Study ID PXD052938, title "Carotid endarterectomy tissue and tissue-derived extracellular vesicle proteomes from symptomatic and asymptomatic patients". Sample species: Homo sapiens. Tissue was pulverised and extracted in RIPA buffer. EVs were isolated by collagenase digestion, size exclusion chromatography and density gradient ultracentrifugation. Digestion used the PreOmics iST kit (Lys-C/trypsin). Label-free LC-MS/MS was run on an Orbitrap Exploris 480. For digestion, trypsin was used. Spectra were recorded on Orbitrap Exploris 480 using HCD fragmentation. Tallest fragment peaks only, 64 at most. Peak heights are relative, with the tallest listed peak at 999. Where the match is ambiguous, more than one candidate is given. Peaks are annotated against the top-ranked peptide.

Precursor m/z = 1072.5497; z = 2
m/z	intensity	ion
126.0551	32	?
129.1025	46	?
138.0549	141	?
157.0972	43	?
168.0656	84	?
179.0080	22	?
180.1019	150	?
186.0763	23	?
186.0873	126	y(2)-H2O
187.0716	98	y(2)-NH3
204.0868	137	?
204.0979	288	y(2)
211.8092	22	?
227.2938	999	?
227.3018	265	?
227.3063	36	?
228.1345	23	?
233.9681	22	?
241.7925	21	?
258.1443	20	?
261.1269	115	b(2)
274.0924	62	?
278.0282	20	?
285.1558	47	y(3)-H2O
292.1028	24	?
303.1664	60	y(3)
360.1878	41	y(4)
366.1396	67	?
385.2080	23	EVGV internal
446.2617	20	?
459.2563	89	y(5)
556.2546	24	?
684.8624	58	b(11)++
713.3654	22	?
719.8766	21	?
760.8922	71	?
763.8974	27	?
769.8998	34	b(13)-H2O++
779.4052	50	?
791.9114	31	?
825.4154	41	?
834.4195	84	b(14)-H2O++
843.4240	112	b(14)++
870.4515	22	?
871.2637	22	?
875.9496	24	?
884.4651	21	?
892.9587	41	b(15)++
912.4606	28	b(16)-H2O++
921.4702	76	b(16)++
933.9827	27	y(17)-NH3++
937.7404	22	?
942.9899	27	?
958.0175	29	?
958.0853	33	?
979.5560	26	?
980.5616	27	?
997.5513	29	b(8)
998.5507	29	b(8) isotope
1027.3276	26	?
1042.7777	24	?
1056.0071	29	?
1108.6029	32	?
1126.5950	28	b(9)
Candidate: LM[Oxidation]PLLRQEELESTEVGVQG - 90%
Modified residues: oxidation on M2 | Calculated monoisotopic mass: 2143.0831 Da | Mass error: +0.8 ppm | Explained intensity: 33% | Species: Homo sapiens | Measured neutral mass: 2143.085 Da | Residues whose order the peaks leave open: L1-M2, P3-E8, L10-E11, S12-E14, Q18-G19